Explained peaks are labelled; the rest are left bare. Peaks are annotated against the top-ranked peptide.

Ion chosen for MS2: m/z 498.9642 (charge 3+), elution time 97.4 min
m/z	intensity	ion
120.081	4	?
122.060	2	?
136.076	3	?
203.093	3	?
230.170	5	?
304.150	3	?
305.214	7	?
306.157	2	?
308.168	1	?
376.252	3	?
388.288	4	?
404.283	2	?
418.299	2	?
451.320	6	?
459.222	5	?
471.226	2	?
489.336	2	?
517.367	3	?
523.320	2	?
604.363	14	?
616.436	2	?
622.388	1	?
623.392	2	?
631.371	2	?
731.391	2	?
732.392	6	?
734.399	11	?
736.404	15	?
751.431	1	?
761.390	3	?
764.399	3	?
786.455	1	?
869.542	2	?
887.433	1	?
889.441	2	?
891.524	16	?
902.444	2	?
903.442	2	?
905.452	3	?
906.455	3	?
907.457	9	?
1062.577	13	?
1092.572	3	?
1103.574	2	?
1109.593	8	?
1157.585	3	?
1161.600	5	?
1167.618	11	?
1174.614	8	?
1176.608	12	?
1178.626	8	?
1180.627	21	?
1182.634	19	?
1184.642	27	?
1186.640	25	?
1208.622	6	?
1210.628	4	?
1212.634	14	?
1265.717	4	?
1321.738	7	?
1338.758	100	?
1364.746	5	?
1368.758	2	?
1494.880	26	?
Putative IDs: unknown
Neutral mass: 1493.871 Da

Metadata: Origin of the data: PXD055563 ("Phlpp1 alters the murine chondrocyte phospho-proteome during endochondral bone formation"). The sample is from Mus musculus. Sample details: material: chondrocytes; extract: total protein (unenriched); fraction: 04. The proteins were cleaved with trypsin. Mass spectrometer: Orbitrap Fusion Lumos.